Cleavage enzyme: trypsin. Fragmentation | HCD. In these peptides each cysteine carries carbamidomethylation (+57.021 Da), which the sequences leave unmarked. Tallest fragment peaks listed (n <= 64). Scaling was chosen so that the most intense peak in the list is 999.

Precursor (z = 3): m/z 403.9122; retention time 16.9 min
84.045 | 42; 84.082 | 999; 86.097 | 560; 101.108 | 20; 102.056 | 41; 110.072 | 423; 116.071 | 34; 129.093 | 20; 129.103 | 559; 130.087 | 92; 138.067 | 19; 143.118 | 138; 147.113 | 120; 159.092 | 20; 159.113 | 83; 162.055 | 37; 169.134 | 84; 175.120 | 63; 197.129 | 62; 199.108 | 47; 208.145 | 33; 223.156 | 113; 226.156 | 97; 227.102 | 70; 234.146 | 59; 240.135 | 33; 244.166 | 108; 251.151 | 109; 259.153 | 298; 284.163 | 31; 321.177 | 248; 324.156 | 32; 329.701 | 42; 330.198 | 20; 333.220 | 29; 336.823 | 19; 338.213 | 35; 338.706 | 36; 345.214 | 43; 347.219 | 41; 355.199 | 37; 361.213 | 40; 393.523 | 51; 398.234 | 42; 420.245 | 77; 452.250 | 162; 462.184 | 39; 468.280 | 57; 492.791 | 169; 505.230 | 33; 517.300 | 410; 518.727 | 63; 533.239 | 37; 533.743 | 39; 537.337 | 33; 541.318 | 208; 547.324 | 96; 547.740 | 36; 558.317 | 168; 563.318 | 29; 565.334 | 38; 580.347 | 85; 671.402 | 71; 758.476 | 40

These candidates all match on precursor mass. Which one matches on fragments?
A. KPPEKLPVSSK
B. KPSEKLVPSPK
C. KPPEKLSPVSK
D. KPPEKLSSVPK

Answer: A (KPPEKLPVSSK).

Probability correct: 99%
Peak annotations:
* 84.045 = imm(E-H2O)
* 84.082 = imm(K-NH3)
* 86.097 = imm(L/I)
* 101.108 = a1
* 102.056 = imm(E)
* 129.103 = y1-H2O
* 130.087 = y1-NH3
* 147.113 = y1
* 169.134 = PV-CO internal
* 197.129 = PV internal
* 199.108 = PE-CO internal
* 208.145 = b2-H2O
* 226.156 = b2
* 227.102 = PE internal
* 234.146 = y2
* 259.153 = y5²⁺
* 284.163 = PVS internal
* 321.177 = y3
* 324.156 = PPE internal
* 338.213 = b6-H2O²⁺
* 338.706 = b6-NH3²⁺
* 347.219 = b6²⁺
* 355.199 = PEK internal
* 361.213 = y10³⁺
* 398.234 = precursor-NH3³⁺
* 420.245 = y4
* 452.250 = b4
* 468.280 = PEKL internal
* 492.791 = y9²⁺
* 517.300 = y5
* 541.318 = y10²⁺
* 563.318 = b5-NH3
* 565.334 = PPEKL internal
* 580.347 = b5
* 758.476 = y7